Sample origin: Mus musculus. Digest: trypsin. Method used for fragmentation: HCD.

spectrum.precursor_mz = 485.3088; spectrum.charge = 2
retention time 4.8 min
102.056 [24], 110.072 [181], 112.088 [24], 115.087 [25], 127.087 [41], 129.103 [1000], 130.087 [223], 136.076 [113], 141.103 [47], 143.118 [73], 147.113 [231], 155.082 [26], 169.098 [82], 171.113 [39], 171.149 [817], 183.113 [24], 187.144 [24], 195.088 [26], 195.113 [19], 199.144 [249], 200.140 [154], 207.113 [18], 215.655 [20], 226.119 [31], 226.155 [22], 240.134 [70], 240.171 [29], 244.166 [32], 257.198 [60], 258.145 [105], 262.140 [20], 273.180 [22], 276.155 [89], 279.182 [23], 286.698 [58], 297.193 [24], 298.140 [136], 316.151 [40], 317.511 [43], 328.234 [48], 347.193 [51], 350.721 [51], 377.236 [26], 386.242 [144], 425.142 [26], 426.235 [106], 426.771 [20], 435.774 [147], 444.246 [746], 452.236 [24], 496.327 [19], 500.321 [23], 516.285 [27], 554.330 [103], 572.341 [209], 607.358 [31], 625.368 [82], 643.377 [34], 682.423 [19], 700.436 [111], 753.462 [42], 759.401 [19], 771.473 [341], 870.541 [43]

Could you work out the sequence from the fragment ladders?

The precursor at m/z 485.3088, charge 2+, has a neutral mass of 968.603 Da.

y ladder, starting at 19.018 for water plus a proton, read from the C-terminus:
y1 147.113: +128.095 = K
y2 276.155: +129.042 = E
y3 347.193: +71.038 = A
y4 444.246: +97.053 = P
y5 572.341: +128.095 = K
y6 700.436: +128.095 = K
y7 771.473: +71.037 = A
y8 870.541: +99.068 = V
Last y ion to MH+: 99.07 = V

The peptide comes out as VVAKKPAEK, calculated mass 968.602 Da.

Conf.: firm
Peak identities: 147.113 y1; 276.155 y2; 347.193 y3; 444.246 y4; 572.341 y5; 700.436 y6; 350.721 y6^2; 771.473 y7; 386.242 y7^2; 870.541 y8; 435.774 y8^2; 199.144 b2; 129.103 y1-18; 130.087 y1-17; 258.145 y2-18; 426.235 y4-18; 554.330 y5-18; 682.423 y6-18; 753.462 y7-18; 377.236 y7-18^2; 426.771 y8-18^2; 171.149 a2; 141.103 internal-PA-28; 143.118 internal-VA-28; 169.098 internal-PA; 171.113 internal-VA; 200.140 internal-AK; 226.155 internal-KP; 257.198 internal-KK; 297.193 internal-KPA; 298.140 internal-PAE; 328.234 internal-AKK; 102.056 Imm-E